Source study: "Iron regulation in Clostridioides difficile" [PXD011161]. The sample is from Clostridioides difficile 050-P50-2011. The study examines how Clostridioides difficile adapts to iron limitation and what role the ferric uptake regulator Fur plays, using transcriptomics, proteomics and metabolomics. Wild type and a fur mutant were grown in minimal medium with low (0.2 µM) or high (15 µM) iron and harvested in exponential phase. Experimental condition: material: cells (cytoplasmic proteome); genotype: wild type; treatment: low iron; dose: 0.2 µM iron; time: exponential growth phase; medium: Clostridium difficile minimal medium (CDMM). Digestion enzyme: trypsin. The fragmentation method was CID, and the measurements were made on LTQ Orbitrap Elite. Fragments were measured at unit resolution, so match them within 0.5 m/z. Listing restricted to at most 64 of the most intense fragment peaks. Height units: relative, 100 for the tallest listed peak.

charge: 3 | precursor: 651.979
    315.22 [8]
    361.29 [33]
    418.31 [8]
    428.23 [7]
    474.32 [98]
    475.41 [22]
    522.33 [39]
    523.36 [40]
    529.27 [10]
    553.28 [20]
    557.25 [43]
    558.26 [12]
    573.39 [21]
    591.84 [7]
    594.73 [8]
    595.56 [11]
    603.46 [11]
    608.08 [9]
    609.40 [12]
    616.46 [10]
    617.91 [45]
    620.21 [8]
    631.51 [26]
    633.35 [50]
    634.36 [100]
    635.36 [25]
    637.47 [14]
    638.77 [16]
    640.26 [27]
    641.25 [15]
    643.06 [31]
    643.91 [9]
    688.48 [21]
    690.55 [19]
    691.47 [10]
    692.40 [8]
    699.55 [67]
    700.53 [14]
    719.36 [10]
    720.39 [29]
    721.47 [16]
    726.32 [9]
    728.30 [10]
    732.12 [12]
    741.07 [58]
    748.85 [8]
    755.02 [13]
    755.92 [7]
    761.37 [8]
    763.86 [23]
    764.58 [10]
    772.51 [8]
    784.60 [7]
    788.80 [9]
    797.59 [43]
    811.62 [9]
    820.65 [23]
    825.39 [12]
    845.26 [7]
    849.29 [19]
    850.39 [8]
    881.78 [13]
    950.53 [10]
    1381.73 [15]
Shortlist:
1) GAWLEYETDSNDVISVR | 0.99
Monoisotopic mass: 1952.9116 Da; Matched intensity: 49%; Bonds covered: 10 of 16; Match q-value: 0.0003; From protein: DNA-directed RNA polymerase subunit beta (rpoB, Q18CF1); Organism: Clostridioides difficile; Observed mass: 1952.915 Da; Order taken from the database: G1-W3, D9-N11, S15-R17
Peak annotations: 474.32 y4, 699.55 y12^2, 741.07 b13^2, 617.91 y11^2, 797.59 b14^2, 557.25 b5, 361.29 y3, 720.39 b6, 820.65 y14^2, 763.86 y13^2, 475.41 y4 iso1, 573.39 y5, 688.48 y6, 553.28 y10^2, 849.29 b7, 721.47 b6 iso1, 755.02 y13-H2O^2, 558.26 b5 iso1, 950.53 b8, 529.27 a5, 811.62 y14-H2O^2, 315.22 b3, 850.39 b7 iso1, 428.23 b4